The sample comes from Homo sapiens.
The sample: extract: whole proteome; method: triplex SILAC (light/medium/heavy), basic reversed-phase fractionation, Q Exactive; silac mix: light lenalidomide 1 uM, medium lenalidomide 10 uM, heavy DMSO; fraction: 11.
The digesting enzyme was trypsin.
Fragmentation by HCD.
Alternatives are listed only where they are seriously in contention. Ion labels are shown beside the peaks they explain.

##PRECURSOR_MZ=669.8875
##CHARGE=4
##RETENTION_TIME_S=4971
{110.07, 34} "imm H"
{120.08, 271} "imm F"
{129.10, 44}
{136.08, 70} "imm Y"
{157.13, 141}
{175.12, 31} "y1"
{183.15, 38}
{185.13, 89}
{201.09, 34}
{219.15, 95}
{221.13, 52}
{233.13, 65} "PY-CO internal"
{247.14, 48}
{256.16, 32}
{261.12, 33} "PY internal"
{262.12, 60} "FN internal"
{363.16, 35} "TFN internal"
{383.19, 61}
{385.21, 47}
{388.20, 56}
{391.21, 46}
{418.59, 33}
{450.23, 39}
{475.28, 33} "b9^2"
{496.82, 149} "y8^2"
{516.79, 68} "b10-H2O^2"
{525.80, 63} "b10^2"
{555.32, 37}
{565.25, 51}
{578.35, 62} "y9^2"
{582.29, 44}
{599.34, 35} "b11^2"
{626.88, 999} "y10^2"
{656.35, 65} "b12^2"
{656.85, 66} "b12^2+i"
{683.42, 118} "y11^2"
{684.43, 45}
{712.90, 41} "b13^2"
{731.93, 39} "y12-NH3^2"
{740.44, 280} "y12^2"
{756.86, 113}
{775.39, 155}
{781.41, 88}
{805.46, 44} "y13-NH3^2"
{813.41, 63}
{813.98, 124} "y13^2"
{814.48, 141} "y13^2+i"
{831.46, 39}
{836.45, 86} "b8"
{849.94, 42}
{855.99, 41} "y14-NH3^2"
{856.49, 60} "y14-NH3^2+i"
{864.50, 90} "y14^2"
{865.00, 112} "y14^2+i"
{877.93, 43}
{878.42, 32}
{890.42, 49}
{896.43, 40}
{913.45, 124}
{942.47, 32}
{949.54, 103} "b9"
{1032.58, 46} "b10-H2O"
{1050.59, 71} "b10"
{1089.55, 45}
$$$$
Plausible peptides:
1. KIHVVDSGLTFNLPYPLILRPQR (90%)
Share of listed intensity explained: 65% | Bond coverage: 9 of 22 | Protein: Cytosolic phospholipase A2 (PLA2G4A, P47712) | Residues: 544-566 | Neutral mass: 2675.521 Da | Stretches of unproven order: K1-G8, P16-Q22